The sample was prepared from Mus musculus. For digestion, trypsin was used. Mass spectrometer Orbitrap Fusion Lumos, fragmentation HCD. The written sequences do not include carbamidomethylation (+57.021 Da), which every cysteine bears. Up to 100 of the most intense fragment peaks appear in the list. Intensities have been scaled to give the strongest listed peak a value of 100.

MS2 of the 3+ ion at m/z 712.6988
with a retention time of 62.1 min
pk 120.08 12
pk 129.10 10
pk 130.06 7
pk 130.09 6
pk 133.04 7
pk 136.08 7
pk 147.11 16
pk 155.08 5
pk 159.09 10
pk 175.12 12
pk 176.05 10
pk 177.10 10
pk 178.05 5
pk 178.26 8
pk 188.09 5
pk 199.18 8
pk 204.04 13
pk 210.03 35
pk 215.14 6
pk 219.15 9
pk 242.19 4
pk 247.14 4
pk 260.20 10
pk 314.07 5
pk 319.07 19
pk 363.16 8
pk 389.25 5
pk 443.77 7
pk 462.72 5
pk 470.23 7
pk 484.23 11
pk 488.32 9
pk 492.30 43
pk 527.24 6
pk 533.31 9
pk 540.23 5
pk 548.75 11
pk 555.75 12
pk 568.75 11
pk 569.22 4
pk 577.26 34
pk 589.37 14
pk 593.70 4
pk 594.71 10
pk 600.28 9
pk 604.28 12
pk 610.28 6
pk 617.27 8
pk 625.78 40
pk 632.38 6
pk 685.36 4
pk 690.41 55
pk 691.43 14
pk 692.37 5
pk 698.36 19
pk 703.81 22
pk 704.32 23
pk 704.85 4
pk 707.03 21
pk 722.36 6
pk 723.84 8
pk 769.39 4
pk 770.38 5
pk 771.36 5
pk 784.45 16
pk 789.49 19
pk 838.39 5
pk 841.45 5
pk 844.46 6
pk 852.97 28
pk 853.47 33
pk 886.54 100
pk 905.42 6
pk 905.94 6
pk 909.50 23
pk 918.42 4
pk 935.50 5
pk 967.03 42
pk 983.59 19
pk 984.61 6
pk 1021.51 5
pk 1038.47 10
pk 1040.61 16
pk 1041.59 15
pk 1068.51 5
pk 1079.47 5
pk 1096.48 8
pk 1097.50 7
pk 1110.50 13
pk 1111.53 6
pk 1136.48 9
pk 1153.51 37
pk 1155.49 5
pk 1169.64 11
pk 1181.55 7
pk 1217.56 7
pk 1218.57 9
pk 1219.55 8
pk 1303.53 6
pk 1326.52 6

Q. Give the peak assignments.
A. immonium C(cam) 133.04, internal GP 155.08, y1 175.12, a1 176.05, b1 204.04, internal LT 215.14, b2 319.07, b5^2 363.16, y3 389.25, y8^2 443.77, b7^2 484.23, y4 488.32, y9^2 492.30, b8-NH3^2 540.23, b8^2 548.75, b9-NH3^2 568.75, b4 569.22, b9^2 577.26, y5 589.37, b10-NH3^2 617.27, b10^2 625.78, y6 690.41, precursor-NH3^3 707.03, b12^2 723.84, y14^2 784.45, y7 789.49, b6 838.39, y15-NH3^2 844.46, y15^2 852.97, y15^2 M+1 853.47, y8 886.54, y17^2 967.03, y9 983.59, y10 1040.61, b8-NH3 1079.47, b8 1096.48, b9-NH3 1136.48, b9 1153.51, y11 1169.64

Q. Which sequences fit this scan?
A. {"(carb)-CDLHRLEEGPPVTTVLTR": "90%"}